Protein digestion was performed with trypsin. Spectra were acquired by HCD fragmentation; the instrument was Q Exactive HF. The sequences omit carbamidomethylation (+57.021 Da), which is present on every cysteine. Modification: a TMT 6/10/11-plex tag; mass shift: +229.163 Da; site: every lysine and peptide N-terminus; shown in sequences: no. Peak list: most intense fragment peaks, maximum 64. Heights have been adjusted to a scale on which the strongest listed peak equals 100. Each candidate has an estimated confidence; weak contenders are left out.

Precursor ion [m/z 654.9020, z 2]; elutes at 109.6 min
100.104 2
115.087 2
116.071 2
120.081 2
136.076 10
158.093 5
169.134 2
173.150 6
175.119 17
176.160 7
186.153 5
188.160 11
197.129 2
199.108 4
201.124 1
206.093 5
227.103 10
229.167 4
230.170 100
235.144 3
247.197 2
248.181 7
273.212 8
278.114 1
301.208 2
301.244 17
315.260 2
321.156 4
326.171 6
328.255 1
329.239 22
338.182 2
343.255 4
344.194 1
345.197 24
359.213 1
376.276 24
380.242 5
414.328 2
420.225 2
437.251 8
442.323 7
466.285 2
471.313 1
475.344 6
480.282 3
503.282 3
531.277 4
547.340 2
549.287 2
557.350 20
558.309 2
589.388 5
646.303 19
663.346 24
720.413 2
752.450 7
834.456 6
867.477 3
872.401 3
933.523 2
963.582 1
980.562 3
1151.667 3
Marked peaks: 376.276: y1 +K; 475.344: y2 +V; 589.388: y3 +N; 752.450: y4 +Y; 867.477: y5 +D; 980.562: y6 +I; 329.239: b1 +V; 442.323: b2 +I; 557.350: b3 +D; 720.413: b4 +Y; 834.456: b5 +N; 933.523: b6 +V; 301.244: a1; 414.328: a2; 136.076: Imm-Y; 230.170: cleaved tag
Possible identities:
  VIDYNVK 99%
Modifications: only the fixed ones
Chemical formula: C55[13C]8H103N11[15N]2O16
Calculated monoisotopic mass: 1307.7855 Da
Precursor mass error: +3.0 ppm
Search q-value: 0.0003
Neutral mass: 1307.789 Da
Probable second peptide in the scan: DWDPEVYR (2+, m/z 654.83): 175.119: y1; 338.182: y2; 437.251: y3; 531.277: b2; 646.303: b3; 663.346: y5; 872.401: b5